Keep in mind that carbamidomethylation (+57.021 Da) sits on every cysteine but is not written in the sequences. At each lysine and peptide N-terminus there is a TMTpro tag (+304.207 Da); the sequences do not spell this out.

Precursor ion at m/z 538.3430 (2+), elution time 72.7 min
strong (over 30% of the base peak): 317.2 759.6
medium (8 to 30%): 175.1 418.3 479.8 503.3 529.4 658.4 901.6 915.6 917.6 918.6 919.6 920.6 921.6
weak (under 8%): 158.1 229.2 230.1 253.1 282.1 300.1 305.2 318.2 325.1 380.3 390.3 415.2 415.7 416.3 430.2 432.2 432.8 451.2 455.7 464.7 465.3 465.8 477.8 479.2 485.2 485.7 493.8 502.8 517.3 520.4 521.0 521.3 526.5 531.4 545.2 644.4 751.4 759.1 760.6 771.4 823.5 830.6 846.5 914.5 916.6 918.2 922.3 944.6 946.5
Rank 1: LLLDAAR
Assignment confidence: outside chance, 30%
Close rivals: LLIDAAR, outside chance, 30%; LIIDAAR, outside chance, 30%
These differ only by I and L, which have the same mass.
Neutral mass: 1074.671 Da
Assigned peaks for the leading candidate:
m/z 175.1: y1
m/z 229.2: y2-NH3
m/z 300.1: y3-NH3
m/z 317.2: y3
m/z 390.3: a1
m/z 418.3: b1
m/z 432.2: y4
m/z 503.3: a2
m/z 529.4: parent-H2O^2+
m/z 531.4: b2
m/z 644.4: b3
m/z 658.4: y6
m/z 759.6: b4
m/z 760.6: b4 13C
m/z 830.6: b5
m/z 901.6: b6

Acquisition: Material from Streptomyces formicae was analysed. The protease here was trypsin. Acquisition: CID on Orbitrap Eclipse. Fragment tolerance: 0.5 m/z.